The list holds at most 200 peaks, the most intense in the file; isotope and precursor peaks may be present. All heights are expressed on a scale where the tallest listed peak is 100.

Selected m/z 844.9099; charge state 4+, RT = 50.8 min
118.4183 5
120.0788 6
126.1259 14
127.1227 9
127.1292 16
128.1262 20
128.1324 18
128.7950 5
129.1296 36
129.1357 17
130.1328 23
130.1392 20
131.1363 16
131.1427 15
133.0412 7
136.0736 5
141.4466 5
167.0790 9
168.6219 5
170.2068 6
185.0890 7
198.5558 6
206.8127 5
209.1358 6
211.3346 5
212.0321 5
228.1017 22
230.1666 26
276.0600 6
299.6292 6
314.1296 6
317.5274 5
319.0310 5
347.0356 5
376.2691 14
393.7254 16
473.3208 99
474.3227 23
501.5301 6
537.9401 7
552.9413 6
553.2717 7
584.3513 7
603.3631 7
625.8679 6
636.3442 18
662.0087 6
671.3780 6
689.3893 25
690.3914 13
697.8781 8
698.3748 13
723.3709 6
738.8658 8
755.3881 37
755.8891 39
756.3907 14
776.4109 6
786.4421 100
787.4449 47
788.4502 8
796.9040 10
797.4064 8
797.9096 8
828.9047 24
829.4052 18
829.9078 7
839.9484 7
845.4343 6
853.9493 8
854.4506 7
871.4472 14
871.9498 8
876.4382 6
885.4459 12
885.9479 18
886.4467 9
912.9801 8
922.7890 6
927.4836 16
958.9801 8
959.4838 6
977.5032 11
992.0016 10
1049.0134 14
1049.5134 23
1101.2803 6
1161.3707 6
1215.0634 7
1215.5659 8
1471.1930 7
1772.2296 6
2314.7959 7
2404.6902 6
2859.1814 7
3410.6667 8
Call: YK(tmt)DSAQK(tmt)DDM(ox)IFEDC(cam)GNVPSEPK(tmt)
Probability: 90%
Other candidates: n/a
Mods: a TMT 6/10/11-plex tag on K2, a TMT 6/10/11-plex tag on K7, oxidation on M10, carbamidomethylation on C15 and a TMT 6/10/11-plex tag on K23
Chemical formula: C137[13C]12H233N32[15N]3O49S2
Matched intensity: 70%
Backbone bonds with an ion: 11 of 22
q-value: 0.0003
Protein match: Sodium/potassium-transporting ATPase subunit beta-1 (Atp1b1, P14094)
Residues: 112-134
Organism: Mus musculus
Order not fixed by the main ion series: Y1-D3, A5-D8, E13-V18, S20-E21
Labelled peaks:
mz,ion
376.2691,y(1)
473.3208,y(2)
689.3893,y(4)
786.4421,y(5)
393.7254,y(5)++
636.3442,b(3)
723.3709,b(4)
697.8781,b(8)++
755.3881,b(9)++
828.9047,b(10)++
552.9413,b(10)+++
885.4459,b(11)++
958.9801,b(12)++
584.3513,y(3)-H2O
671.3780,y(4)-H2O
876.4382,b(11)-H2O++
167.0790,internal-PS-H2O
185.0890,internal-PS
276.0600,internal-DC(cam)
314.1296,internal-PSE
120.0788,F immonium
133.0412,C(cam) immonium
136.0736,Y immonium
230.1666,whole tag
126.1259,reporter
127.1227,reporter
127.1292,reporter
128.1262,reporter
128.1324,reporter
129.1296,reporter
129.1357,reporter
130.1328,reporter
130.1392,reporter
131.1363,reporter
131.1427,reporter
474.3227,y(2) iso1
553.2717,b(10)+++ iso1
690.3914,y(4) iso1
698.3748,b(8)++ iso1
755.8891,b(9)++ iso1
756.3907,b(9)++ iso2
787.4449,y(5) iso1
788.4502,y(5) iso2
829.4052,b(10)++ iso1
829.9078,b(10)++ iso2
885.9479,b(11)++ iso1
886.4467,b(11)++ iso2
959.4838,b(12)++ iso1

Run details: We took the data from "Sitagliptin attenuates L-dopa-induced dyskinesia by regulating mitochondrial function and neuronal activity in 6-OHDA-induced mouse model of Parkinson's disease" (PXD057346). Species: Mus musculus. Conditions of this sample: run type: fraction series; material: striatum; mixed conditions: vehicle + L-dopa and sitagliptin + L-dopa; fraction: fraction 09. Proteolytic enzyme: trypsin. Instrument used: Orbitrap Exploris 240. Fragmentation used: HCD.